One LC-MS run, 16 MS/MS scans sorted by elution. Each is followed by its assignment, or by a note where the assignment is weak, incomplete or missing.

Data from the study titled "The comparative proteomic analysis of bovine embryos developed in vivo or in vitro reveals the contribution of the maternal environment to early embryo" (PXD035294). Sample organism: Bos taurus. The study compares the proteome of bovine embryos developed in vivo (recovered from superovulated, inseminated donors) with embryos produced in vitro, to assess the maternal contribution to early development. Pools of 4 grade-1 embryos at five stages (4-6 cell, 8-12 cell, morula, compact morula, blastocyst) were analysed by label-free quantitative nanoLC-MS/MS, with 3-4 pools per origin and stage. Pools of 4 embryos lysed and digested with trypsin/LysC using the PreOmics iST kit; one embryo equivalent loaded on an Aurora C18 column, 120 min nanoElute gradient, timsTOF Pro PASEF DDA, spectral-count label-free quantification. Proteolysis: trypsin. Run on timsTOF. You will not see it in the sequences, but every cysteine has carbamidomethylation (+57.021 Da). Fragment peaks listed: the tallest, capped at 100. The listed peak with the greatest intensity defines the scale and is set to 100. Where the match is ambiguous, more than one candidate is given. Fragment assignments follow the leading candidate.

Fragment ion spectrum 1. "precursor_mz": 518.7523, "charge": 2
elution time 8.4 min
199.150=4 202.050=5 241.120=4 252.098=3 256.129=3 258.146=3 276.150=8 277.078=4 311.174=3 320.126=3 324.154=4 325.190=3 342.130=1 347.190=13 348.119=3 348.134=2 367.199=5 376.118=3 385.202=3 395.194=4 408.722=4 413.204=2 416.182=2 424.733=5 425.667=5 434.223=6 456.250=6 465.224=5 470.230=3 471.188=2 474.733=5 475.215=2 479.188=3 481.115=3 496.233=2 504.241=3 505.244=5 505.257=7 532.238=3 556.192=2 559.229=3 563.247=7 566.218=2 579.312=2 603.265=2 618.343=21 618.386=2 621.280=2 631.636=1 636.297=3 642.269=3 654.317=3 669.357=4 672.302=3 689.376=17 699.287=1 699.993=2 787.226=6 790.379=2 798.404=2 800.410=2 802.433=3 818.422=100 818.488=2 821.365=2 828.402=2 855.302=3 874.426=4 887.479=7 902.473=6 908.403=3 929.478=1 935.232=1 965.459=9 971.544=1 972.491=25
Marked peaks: 276.150 y2, 347.190 y3, 434.223 y4, 505.257 y5, 618.343 y6, 689.376 y7, 818.422 y8, 965.459 y9, 348.119 b3, 532.238 b5, 603.265 b6, 258.146 y2-H2O, 800.410 y8-H2O, 672.302 b7-H2O, 320.126 a3, 504.241 a5, 385.202 internal EALA
Suggested sequence: AM(ox)EALASAEK (confidence 0.99)

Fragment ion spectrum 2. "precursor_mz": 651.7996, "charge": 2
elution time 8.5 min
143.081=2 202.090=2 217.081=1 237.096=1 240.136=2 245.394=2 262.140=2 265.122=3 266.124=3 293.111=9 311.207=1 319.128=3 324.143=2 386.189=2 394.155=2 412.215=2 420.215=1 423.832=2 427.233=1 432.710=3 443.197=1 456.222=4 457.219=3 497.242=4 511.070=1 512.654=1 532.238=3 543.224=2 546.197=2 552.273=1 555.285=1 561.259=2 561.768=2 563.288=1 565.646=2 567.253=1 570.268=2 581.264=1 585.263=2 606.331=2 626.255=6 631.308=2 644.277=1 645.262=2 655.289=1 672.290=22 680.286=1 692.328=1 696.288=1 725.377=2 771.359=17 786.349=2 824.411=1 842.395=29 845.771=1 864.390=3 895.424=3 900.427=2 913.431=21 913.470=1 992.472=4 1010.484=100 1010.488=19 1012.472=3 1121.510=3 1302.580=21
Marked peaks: 262.140 y2, 456.222 y4, 585.263 y5, 672.290 y6, 771.359 y7, 386.189 y7++, 842.395 y8, 913.431 y9, 457.219 y9++, 1010.488 y10, 570.268 y11++, 293.111 b2, 532.238 b5, 631.308 b6, 567.253 y5-H2O, 895.424 y9-H2O, 992.472 y10-H2O, 497.242 y10-NH3++, 1121.510 y11-H2O, 561.259 y11-H2O++, 443.197 b4-H2O, 265.122 a2, 143.081 internal AA, 217.081 internal SE
Suggested sequence: YEPAAVSEHGDK (confidence 0.99)

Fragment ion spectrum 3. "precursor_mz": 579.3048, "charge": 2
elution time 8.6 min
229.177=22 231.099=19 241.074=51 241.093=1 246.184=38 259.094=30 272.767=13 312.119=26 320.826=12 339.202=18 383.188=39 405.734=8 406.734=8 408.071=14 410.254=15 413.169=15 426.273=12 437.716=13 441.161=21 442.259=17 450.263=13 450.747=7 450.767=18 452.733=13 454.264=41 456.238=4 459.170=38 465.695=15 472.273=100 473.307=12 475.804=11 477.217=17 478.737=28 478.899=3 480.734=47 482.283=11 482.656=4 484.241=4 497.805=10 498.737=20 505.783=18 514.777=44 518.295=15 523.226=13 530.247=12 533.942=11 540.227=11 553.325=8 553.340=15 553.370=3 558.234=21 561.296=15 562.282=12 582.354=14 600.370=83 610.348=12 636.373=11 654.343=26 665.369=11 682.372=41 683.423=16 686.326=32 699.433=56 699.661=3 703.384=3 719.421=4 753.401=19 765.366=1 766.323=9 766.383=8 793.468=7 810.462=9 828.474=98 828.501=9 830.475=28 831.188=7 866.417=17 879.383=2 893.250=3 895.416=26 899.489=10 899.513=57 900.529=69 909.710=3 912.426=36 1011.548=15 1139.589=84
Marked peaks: 246.184 y2, 472.273 y4, 600.370 y5, 699.433 y6, 828.474 y7, 899.513 y8, 450.263 y8++, 514.777 y9++, 259.094 b2, 459.170 b4, 558.234 b5, 686.326 b6, 912.426 b8, 454.264 y4-H2O, 582.354 y5-H2O, 810.462 y7-H2O, 405.734 y7-H2O++, 1011.548 y9-NH3, 505.783 y9-H2O++, 312.119 b3-H2O, 441.161 b4-H2O, 540.227 b5-H2O, 765.366 b7-H2O, 383.188 b7-H2O++, 895.416 b8-NH3, 231.099 a2
Suggested sequence: EEAEVKPEVK (confidence 0.99)

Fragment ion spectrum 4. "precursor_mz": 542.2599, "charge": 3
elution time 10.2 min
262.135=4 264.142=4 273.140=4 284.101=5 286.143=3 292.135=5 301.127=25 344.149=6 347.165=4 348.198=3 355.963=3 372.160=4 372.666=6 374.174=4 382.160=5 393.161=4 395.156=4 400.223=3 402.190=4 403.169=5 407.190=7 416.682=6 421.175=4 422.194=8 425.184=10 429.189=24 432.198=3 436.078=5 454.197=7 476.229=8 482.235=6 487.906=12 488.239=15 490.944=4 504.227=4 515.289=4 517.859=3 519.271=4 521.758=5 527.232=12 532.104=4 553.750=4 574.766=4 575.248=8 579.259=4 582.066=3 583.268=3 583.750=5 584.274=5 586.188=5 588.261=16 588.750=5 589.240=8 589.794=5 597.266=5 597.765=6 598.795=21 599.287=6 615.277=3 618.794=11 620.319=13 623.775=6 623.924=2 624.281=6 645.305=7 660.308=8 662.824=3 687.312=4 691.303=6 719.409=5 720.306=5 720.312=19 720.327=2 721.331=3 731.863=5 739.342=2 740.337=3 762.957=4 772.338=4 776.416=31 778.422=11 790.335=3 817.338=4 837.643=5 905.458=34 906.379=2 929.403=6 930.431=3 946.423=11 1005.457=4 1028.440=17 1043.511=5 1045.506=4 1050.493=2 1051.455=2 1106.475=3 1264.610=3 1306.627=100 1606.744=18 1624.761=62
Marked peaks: 262.135 y2, 519.271 y5, 620.319 y6, 776.416 y8, 905.458 y9, 521.758 y10++, 598.795 y12++, 662.824 y13++, 487.906 y14+++, 301.127 b2, 429.189 b3, 583.268 b5, 292.135 b5++, 720.327 b6, 425.184 b7++, 906.379 b8, 1005.457 b9, 1106.475 b10, 553.750 b10++, 597.266 b11++, 589.794 y12-H2O++, 1306.627 y13-H2O, 588.261 b11-H2O++, 588.750 b11-NH3++, 623.775 b12-H2O++, 624.281 b12-NH3++, 1624.761 p, 488.239 y14+++ isotope, 597.765 b11++ isotope
Suggested sequence: YHQPGHEGVTSAVDK (confidence 0.99)

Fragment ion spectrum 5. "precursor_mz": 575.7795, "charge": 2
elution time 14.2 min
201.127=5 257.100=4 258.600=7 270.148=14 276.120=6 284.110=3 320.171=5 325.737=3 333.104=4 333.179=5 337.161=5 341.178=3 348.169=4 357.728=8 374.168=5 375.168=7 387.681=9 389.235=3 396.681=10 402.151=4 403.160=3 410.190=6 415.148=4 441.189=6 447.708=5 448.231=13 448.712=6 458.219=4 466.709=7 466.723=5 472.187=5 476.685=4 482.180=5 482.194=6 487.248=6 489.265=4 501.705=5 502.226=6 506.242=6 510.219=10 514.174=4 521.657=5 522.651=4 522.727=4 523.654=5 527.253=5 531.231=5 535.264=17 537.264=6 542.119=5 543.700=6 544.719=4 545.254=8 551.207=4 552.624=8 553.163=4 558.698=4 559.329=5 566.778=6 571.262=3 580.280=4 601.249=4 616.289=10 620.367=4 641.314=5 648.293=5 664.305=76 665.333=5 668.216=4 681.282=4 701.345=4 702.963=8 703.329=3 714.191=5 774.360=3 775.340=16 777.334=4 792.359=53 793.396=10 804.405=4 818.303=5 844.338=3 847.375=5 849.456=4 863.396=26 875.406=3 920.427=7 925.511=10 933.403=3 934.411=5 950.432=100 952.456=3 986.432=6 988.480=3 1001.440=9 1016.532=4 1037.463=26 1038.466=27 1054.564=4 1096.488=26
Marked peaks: 448.231 y3, 535.264 y4, 664.305 y5, 792.359 y6, 396.681 y6++, 863.396 y7, 950.432 y8, 1037.463 y9, 487.248 b5, 616.289 b6, 703.329 b7, 774.360 y6-H2O, 775.340 y6-NH3, 387.681 y6-H2O++, 933.403 y8-NH3, 466.709 y8-H2O++, 270.148 b3-H2O, 341.178 b4-H2O, 566.778 p-H2O++, 374.168 internal SSAQ, 458.219 internal QESI, 1038.466 y9 isotope
Suggested sequence: LSSAQESICR (confidence 0.99)

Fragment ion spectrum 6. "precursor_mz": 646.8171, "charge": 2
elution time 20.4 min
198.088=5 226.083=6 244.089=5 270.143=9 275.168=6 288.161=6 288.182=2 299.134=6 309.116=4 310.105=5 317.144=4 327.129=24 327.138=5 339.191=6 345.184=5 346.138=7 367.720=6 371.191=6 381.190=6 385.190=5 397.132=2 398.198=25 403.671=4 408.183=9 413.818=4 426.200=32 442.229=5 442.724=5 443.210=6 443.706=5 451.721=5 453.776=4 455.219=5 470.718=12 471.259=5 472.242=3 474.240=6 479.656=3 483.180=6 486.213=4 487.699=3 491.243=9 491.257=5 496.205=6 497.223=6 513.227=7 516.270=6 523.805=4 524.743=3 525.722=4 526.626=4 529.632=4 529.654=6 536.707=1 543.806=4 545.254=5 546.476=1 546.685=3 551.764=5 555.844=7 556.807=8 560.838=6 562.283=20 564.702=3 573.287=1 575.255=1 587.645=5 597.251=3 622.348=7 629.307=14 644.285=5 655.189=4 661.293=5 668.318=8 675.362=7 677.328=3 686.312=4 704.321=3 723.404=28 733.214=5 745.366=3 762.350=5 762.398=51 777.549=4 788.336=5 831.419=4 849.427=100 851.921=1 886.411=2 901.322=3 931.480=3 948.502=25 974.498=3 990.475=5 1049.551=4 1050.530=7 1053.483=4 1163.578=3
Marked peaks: 275.168 y2, 491.243 y4, 562.283 y5, 675.362 y6, 762.398 y7, 849.427 y8, 948.502 y9, 1049.551 y10, 1163.578 y11, 244.089 b2, 345.184 y3-NH3, 545.254 y5-NH3, 745.366 y7-NH3, 831.419 y8-H2O, 931.480 y9-NH3, 516.270 y10-H2O++, 573.287 y11-H2O++, 226.083 b2-H2O, 327.129 b3-H2O, 426.200 b4-H2O, 513.227 b5-H2O, 317.144 a3
Suggested sequence: ENTVSSLAESQK (confidence 0.99)

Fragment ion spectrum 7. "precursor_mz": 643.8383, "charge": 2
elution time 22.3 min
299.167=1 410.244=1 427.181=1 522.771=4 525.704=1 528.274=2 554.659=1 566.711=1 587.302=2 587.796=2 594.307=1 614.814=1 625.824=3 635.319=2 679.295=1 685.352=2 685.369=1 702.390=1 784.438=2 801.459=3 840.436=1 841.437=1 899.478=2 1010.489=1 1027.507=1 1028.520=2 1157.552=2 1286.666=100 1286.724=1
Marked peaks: 702.390 y5, 801.459 y6, 522.771 y8++, 587.302 y9++, 685.369 y5-NH3, 784.438 y6-NH3, 1027.507 y8-NH3, 635.319 p-NH3++, 1286.666 p
Suggested sequence: IEENVEELRR (confidence 0.90)

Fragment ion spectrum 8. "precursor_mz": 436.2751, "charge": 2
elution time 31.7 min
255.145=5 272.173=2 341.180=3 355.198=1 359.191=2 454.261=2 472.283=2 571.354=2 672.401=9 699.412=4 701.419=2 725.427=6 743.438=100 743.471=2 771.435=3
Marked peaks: 272.173 y2, 743.438 y7, 255.145 y2-NH3, 725.427 y7-H2O, 355.198 internal SGIP, 359.191 internal TISG
Suggested sequence: KTISGIPR (confidence 0.70)

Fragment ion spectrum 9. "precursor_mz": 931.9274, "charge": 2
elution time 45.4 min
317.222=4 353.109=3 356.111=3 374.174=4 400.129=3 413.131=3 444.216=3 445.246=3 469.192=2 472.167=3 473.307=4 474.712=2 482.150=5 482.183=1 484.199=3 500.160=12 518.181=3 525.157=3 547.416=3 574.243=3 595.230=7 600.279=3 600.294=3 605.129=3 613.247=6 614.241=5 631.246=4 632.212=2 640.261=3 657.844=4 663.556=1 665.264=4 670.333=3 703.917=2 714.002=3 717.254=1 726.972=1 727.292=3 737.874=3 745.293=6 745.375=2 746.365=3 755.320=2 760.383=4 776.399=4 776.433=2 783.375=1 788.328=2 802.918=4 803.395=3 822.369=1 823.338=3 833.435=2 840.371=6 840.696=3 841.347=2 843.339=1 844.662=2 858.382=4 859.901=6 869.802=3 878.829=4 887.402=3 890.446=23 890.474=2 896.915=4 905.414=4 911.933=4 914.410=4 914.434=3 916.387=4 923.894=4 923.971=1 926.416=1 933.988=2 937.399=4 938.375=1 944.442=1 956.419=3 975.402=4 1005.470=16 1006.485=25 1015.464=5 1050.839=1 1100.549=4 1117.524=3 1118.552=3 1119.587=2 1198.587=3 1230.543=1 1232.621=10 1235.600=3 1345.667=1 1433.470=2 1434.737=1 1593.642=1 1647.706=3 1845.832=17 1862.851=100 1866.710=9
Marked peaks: 317.222 y3, 473.307 y5, 833.435 y9, 890.446 y10, 1005.470 y11, 1118.552 y12, 1232.621 y13, 745.375 y16++, 518.181 b5, 631.246 b6, 745.293 b7, 858.382 b8, 1100.549 y12-H2O, 356.111 b3-H2O, 413.131 b4-H2O, 500.160 b5-H2O, 613.247 b6-H2O, 727.292 b7-H2O, 840.371 b8-H2O, 841.347 b8-NH3, 1862.851 p
Suggested sequence: EEDGSLNLDGGDSTGVVAK (confidence 0.99)

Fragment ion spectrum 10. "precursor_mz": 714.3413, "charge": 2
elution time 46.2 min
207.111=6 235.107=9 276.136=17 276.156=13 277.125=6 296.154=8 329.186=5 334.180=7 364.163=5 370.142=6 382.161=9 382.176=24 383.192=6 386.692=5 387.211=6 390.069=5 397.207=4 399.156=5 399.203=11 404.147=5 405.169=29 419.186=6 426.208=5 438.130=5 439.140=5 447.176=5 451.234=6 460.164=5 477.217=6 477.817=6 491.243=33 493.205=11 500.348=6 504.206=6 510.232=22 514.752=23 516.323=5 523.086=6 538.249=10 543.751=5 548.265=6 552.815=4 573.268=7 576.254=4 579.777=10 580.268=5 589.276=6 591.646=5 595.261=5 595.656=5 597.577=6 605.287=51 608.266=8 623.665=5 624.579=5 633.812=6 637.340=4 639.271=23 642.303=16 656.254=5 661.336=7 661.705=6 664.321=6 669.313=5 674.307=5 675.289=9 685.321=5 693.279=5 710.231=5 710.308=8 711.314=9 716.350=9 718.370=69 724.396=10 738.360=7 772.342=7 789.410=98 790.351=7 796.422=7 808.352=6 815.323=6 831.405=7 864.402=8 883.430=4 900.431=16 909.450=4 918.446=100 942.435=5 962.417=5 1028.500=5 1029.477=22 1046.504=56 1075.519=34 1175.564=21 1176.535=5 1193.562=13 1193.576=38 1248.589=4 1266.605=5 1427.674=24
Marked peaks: 276.156 y2, 491.243 y5, 605.287 y6, 718.370 y7, 789.410 y8, 918.446 y9, 1046.504 y10, 1193.576 y11, 235.107 b2, 382.176 b3, 510.232 b4, 639.271 b5, 710.308 b6, 386.692 y8-NH3++, 900.431 y9-H2O, 1028.500 y10-H2O, 1029.477 y10-NH3, 514.752 y10-H2O++, 1175.564 y11-H2O, 1176.535 y11-NH3, 364.163 b3-H2O, 493.205 b4-NH3, 693.279 b6-NH3, 207.111 a2, 1427.674 p
Suggested sequence: YAFQEALNSAGEK (confidence 0.99)

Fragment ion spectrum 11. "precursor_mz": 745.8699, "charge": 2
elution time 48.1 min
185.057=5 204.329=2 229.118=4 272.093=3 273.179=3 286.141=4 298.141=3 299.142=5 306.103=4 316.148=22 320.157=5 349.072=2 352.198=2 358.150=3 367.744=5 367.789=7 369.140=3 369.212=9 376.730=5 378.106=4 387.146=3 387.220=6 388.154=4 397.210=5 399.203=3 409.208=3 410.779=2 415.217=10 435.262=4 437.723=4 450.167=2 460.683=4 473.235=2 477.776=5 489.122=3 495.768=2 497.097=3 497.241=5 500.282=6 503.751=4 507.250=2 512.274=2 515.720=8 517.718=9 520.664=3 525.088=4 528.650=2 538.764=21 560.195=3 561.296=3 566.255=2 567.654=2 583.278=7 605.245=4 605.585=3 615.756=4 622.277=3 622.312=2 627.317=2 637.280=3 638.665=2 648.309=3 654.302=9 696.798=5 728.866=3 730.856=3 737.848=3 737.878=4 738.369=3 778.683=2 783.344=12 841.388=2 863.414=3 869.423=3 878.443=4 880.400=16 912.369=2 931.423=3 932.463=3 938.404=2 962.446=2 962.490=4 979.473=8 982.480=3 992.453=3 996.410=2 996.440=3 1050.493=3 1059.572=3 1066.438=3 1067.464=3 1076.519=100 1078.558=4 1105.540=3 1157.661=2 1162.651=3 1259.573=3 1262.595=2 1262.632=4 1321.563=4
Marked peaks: 622.312 y5, 880.400 y7, 979.473 y8, 1076.519 y9, 538.764 y9++, 1262.632 y11, 229.118 b2, 316.148 b3, 415.217 b4, 512.274 b5, 869.423 b8, 962.446 y8-NH3, 298.141 b3-H2O, 397.210 b4-H2O, 1050.493 b10-H2O, 387.220 a4, 654.302 internal PVEEQA
Suggested sequence: LDSVPVEEQAEFK (confidence 0.99)

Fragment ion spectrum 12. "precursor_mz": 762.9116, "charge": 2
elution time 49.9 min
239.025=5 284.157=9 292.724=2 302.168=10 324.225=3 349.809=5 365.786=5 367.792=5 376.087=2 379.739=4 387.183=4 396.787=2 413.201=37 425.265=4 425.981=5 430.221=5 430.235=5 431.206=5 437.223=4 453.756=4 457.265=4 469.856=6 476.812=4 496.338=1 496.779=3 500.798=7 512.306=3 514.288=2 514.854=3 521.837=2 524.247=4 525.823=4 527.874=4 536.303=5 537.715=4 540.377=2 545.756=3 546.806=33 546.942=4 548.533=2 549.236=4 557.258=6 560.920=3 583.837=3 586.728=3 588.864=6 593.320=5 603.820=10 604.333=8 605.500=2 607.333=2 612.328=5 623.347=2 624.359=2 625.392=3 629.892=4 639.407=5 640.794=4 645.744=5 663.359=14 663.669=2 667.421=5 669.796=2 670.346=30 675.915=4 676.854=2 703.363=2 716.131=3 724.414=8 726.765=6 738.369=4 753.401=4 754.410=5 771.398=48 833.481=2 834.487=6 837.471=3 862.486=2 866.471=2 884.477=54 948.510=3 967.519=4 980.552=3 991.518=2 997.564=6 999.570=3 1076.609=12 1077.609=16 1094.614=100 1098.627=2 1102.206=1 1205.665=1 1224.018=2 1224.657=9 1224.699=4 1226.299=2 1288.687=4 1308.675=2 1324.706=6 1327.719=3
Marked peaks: 557.258 y5, 670.346 y6, 771.398 y7, 884.477 y8, 997.564 y9, 1094.614 y10, 612.328 y11++, 1324.706 y12, 302.168 b3, 431.206 b4, 753.401 y7-H2O, 866.471 y8-H2O, 980.552 y9-NH3, 1076.609 y10-H2O, 1077.609 y10-NH3, 1205.665 y11-H2O, 603.820 y11-NH3++, 284.157 b3-H2O, 413.201 b4-H2O, 623.347 b6-H2O, 837.471 b8-H2O, 754.410 p-NH3++, 324.225 internal PII, 457.265 internal ITLE
Suggested sequence: SITEPIITLEGHSK (confidence 0.99)

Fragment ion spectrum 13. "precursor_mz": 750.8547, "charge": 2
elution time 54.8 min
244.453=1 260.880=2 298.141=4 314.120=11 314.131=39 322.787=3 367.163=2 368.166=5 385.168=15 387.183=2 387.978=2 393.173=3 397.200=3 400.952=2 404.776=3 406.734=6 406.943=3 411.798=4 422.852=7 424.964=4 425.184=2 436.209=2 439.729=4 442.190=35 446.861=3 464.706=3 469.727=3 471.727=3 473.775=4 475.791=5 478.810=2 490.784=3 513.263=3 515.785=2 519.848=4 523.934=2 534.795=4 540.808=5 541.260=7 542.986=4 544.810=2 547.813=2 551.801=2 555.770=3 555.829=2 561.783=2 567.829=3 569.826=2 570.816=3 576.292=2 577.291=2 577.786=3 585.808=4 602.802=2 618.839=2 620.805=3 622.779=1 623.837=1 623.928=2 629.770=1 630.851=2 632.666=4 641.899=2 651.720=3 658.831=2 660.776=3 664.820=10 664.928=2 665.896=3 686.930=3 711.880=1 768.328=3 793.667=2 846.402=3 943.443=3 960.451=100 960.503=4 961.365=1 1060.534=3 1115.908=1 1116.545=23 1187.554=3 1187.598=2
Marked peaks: 576.292 y5, 960.451 y9, 1116.545 y11, 1187.598 y12, 314.131 b3, 385.168 b4, 442.190 b5, 541.260 b6, 943.443 y9-NH3, 471.727 y9-H2O++, 620.805 y13-H2O++, 367.163 b4-H2O, 513.263 a6, 298.141 internal PAE
Suggested sequence: (ac)-AEAAGVPAESLAGCR (confidence 0.90)

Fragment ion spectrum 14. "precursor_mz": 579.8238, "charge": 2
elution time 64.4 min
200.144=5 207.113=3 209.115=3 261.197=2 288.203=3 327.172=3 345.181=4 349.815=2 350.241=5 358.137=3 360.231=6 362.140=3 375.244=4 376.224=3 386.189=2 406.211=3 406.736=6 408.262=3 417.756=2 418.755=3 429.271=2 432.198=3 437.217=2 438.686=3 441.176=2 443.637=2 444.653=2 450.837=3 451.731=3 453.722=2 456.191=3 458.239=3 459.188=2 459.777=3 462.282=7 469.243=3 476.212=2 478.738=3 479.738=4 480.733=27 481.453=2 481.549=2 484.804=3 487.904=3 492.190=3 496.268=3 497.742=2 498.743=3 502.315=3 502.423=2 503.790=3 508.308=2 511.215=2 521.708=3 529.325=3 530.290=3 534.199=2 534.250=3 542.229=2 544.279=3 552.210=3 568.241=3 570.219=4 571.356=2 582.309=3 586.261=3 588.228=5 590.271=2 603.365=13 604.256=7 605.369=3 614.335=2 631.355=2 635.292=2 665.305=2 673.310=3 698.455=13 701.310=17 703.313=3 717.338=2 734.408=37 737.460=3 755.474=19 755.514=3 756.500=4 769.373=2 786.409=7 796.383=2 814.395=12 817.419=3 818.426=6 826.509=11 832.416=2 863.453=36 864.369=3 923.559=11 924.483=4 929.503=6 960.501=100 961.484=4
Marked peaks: 502.315 y4, 603.365 y5, 734.408 y6, 863.453 y7, 960.501 y8, 530.290 y9++, 459.188 internal PEMT, 588.228 internal PEMTE, 701.310 internal PEMTEL
Suggested sequence: VVPEMTELLK (confidence 0.99)

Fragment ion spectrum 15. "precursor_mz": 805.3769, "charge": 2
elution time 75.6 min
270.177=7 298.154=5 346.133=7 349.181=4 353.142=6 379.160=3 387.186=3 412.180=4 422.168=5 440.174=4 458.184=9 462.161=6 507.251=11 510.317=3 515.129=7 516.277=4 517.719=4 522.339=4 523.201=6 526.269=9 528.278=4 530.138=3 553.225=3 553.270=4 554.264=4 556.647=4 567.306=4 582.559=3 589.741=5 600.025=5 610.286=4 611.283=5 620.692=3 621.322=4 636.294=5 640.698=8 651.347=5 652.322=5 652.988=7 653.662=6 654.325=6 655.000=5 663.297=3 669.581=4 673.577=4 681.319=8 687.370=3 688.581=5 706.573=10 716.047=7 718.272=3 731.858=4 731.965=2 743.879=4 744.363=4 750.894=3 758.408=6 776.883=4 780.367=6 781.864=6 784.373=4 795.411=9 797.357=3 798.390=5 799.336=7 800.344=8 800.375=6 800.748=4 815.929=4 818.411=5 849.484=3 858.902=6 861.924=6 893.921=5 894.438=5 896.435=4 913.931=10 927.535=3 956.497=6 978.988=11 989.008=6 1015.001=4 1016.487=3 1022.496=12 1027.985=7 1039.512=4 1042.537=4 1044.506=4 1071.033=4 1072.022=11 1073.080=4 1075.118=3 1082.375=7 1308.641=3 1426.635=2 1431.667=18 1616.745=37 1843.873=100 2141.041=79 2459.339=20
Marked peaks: 800.375 y6, 1042.537 y8, 1039.512 b9, 553.270 y4-H2O
Suggested sequence: LGHMENKTQHQMR (confidence 0.85)

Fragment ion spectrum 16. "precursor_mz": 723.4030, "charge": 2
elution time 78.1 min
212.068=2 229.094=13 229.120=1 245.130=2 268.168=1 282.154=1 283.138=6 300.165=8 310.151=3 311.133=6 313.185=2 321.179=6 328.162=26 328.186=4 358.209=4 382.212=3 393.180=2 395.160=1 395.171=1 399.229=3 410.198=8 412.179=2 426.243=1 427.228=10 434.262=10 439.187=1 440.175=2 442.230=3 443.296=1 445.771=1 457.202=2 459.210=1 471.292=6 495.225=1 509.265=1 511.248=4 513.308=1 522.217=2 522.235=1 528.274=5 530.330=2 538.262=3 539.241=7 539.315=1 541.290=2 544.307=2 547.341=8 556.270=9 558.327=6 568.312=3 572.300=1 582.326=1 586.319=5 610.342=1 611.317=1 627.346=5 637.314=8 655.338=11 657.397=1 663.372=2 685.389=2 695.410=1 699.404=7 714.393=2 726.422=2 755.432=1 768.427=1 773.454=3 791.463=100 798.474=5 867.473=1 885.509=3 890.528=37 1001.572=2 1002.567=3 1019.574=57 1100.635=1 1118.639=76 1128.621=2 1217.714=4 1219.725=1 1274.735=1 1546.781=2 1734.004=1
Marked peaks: 321.179 y3, 434.262 y4, 547.341 y5, 791.463 y7, 890.528 y8, 445.771 y8++, 1019.574 y9, 1118.639 y10, 1217.714 y11, 1274.735 y12, 229.094 b3, 328.162 b4, 427.228 b5, 556.270 b6, 655.338 b7, 773.454 y7-H2O, 1001.572 y9-H2O, 1100.635 y10-H2O, 212.068 b3-NH3, 310.151 b4-H2O, 311.133 b4-NH3, 410.198 b5-NH3, 538.262 b6-H2O, 539.241 b6-NH3, 300.165 a4, 528.274 a6, 627.346 a7, 714.393 p-H2O++, 313.185 internal GGVV, 328.186 internal VVE, 358.209 internal PFL, 471.292 internal PFLL, 558.327 internal PFLLS, 1002.567 y9-H2O isotope
Suggested sequence: NGGVVEVPFLLSSK (confidence 0.99)